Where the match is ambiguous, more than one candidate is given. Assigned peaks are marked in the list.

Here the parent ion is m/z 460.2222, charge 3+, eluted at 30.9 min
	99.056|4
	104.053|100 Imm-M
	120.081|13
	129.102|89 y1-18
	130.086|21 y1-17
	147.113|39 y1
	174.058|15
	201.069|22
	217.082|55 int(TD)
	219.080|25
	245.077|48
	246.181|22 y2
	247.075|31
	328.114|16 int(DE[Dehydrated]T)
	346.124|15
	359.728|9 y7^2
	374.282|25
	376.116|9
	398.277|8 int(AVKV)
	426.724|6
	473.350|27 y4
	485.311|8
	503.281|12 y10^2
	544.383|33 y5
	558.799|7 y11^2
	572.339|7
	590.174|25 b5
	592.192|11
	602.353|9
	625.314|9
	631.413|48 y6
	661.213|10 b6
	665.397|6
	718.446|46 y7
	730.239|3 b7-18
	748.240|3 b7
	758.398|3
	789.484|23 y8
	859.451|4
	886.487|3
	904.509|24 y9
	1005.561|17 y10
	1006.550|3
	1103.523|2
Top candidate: M[Oxidation]DE[Dehydrated]TDASSAVKVK
How sure: more likely than not, 80%
Lower-ranked matches: M[Oxidation]D[Dehydrated]ETDASSAVKVK [less likely, 10%]
Species: Mus musculus

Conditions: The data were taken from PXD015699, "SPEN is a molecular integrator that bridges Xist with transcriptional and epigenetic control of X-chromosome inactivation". The sample was sourced from Mus musculus. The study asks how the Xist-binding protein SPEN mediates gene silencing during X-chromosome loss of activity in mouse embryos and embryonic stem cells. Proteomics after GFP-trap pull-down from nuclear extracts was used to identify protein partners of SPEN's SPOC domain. The sample: material: nuclear extract; extract: GFP-trap immunoprecipitate. The protease used was trypsin. The measurements used Q Exactive HF-X as the mass spectrometer and HCD for fragmentation.